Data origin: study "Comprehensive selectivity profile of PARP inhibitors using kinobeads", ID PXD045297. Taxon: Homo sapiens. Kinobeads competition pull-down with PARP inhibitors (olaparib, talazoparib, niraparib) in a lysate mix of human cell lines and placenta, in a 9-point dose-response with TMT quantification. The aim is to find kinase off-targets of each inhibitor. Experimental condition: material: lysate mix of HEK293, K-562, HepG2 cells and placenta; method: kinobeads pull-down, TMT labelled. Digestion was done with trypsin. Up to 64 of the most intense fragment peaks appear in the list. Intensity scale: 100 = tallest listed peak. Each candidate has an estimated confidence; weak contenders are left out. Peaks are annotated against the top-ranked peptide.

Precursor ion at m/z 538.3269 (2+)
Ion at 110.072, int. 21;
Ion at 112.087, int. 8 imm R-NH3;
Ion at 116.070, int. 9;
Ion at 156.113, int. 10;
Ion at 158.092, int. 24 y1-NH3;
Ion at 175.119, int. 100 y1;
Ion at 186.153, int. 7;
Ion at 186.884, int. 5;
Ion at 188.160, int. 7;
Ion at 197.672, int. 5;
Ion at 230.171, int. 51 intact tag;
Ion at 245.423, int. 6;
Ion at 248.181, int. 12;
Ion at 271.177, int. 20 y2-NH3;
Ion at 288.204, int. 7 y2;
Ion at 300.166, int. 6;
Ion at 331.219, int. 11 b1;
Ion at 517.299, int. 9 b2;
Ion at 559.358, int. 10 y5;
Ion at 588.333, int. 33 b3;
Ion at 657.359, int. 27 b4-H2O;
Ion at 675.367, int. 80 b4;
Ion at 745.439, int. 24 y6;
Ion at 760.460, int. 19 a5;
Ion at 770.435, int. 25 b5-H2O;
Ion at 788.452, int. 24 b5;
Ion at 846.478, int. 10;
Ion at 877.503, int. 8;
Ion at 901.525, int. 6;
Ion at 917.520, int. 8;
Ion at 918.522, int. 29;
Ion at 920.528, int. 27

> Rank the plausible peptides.
(tmt)-TWASIIR [0.99]

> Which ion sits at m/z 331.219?
At m/z 331.219 the ion is b1, which denotes the first residue (T), charge 1+.